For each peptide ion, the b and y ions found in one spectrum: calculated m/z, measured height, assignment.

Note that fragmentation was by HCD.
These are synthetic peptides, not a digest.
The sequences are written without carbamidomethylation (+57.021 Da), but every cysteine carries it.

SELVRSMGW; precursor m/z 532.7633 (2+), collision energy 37
205.097 239 y1
217.082 621 b2
262.119 259 y2
330.166 110 b3
336.687 4 b6++
393.159 13 y3
429.234 12 b4
480.191 9 y4
585.336 72 b5
636.292 337 y5
672.367 86 b6
735.361 640 y6
803.408 96 b7
848.445 999 y7
860.429 152 b8
977.487 35 y8

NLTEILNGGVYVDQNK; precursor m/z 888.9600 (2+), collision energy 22
147.113 95 y1
228.134 463 b2
261.156 218 y2
329.182 124 b3
458.225 411 b4
504.241 660 y4
571.309 744 b5
603.310 193 y5
684.393 266 b6
766.373 691 y6
775.396 199 y14++
798.436 140 b7
855.457 116 b8
922.463 211 y8
979.484 665 y9
1011.547 125 b10
1093.527 999 y10
1206.611 902 y11
1273.679 146 b12
1319.695 350 y12
1448.738 230 y13
1549.786 153 y14

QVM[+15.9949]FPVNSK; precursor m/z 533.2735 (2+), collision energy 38
147.113 171 y1
228.134 69 b2
234.145 295 y2
272.658 49 y5++
348.188 510 y3
375.170 44 b3
419.710 8 y7++
447.256 122 y4
522.238 8 b4
544.309 999 y5
691.377 305 y6
838.413 99 y7
937.481 12 y8

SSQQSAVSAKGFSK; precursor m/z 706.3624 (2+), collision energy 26
147.113 76 y1
175.071 46 b2
234.145 143 y2
303.130 126 b3
381.213 36 y3
431.188 209 b4
438.235 279 y4
518.221 87 b5
555.301 133 y11++
566.330 121 y5
589.258 141 b6
619.330 413 y12++
637.367 149 y6
662.846 224 y13++
688.326 140 b7
724.399 641 y7
775.358 57 b8
823.467 560 y8
894.504 513 y9
974.490 32 b10
981.536 999 y10
1109.595 439 y11
1178.580 158 b12
1237.654 46 y12
1265.612 85 b13

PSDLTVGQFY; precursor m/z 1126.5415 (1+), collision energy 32
182.081 41 y1
185.092 78 b2
300.119 999 b3
329.150 142 y2
413.203 518 b4
457.208 23 y3
514.251 496 b5
613.319 230 b6
670.341 71 b7
714.346 27 y6
798.399 107 b8
827.430 8 y7
945.468 54 b9